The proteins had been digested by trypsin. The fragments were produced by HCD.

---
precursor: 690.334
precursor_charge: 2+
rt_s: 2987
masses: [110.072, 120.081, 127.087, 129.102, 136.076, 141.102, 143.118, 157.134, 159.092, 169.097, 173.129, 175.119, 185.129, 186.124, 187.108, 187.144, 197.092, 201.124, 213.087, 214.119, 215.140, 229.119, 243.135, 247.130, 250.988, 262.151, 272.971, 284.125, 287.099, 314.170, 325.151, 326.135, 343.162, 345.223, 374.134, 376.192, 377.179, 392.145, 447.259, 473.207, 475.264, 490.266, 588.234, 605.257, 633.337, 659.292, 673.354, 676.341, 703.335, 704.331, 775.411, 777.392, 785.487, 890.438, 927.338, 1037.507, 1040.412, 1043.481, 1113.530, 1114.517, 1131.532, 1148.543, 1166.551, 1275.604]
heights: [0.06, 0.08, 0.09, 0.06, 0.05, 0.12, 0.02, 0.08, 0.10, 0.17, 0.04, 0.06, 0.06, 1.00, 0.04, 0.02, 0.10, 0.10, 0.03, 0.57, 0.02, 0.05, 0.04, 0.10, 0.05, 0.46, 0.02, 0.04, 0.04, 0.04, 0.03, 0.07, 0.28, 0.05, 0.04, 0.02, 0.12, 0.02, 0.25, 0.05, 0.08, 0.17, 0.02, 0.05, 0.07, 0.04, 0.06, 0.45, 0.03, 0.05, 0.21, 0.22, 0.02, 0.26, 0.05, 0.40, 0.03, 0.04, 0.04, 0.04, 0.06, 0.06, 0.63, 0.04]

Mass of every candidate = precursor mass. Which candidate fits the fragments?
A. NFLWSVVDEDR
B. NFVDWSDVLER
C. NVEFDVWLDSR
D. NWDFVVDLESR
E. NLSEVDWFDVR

The answer is C, NVEFDVWLDSR. b and y ions matched in the spectrum: 1 for A, 1 for B, 13 for C, 2 for D and 1 for E.

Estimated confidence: 99%
Annotated peaks: 120.081 Imm-F; 159.092 Imm-W; 175.119 y1+; 186.124 a2+; 197.092 b2-NH3+; 201.124 VE-CO internal; 214.119 b2+; 229.119 VE internal; 262.151 y2+; 325.151 b3-H2O+; 326.135 b3-NH3+; 343.162 b3+; 374.134 EFD-H2O internal; 377.179 y3+; 392.145 EFD internal; 473.207 b4-NH3+; 490.266 y4+; 588.234 b5-NH3+; 605.257 b5+; 676.341 y5+; 704.331 b6+; 775.411 y6+; 890.438 y7+; 1037.507 y8+; 1148.543 y9-H2O+; 1166.551 y9+